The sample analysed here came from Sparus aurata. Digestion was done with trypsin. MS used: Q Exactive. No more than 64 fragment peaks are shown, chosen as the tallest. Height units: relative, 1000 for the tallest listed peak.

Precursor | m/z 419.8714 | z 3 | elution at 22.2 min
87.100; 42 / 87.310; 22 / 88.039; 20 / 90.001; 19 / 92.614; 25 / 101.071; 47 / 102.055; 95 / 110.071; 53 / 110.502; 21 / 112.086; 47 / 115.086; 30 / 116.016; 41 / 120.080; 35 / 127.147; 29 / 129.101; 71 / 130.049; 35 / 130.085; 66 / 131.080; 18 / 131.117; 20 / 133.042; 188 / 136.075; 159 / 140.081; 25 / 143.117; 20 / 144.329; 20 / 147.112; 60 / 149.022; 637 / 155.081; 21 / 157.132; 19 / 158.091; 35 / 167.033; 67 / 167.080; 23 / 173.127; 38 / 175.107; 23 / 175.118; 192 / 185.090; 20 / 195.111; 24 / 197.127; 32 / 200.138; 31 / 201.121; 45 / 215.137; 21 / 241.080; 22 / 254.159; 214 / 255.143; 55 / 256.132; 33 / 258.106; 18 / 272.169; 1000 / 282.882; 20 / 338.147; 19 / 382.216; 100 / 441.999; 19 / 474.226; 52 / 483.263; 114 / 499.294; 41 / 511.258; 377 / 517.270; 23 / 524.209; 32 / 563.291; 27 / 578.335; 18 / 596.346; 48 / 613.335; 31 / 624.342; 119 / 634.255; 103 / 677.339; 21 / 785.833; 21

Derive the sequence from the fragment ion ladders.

Since the precursor at m/z 419.8714 has charge 3+, its neutral mass is 1256.592 Da.

We read the y series from the C-terminus, starting from water plus a proton (19.018):
y1 175.118: +156.100 = R
y2 272.169: +97.051 = P
y4 474.226: +202.057 = a gap that fits D + S (order open)
y5 634.255: +160.029 = C(+57.02)
Beyond the last y ion, up to the whole peptide (MH+): 623.34 = a stretch of undetermined residues

Stepping through the b ions from the N-terminus, beginning from a proton (1.007):
b2 254.159: +253.152 = a gap that fits P + R (order open)
b3 382.216: +128.057 = Q
b4 511.258: +129.042 = E
b5 624.342: +113.084 = L/I

From these steps alone: (253.152 Da)QELC(cam)(202.057 Da)PR. I and L are not distinguished.

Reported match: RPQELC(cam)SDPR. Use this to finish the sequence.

253.152 Da is RP, whose residues add up to 253.154.
202.057 Da is SD, whose residues add up to 202.059.
The whole peptide comes to 1256.593 Da, against 1256.592 measured.

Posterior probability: 99%
Ions assigned:
88.039  D immonium
101.071  Q immonium
102.055  E immonium
112.086  R-NH3 immonium
133.042  C(cam) immonium
158.091  y1-NH3
175.118  y1
254.159  b2
255.143  y2-NH3
256.132  b4++
258.106  QE internal
272.169  y2
382.216  b3
474.226  y4
483.263  a4
511.258  b4
596.346  a5
624.342  b5
634.255  y5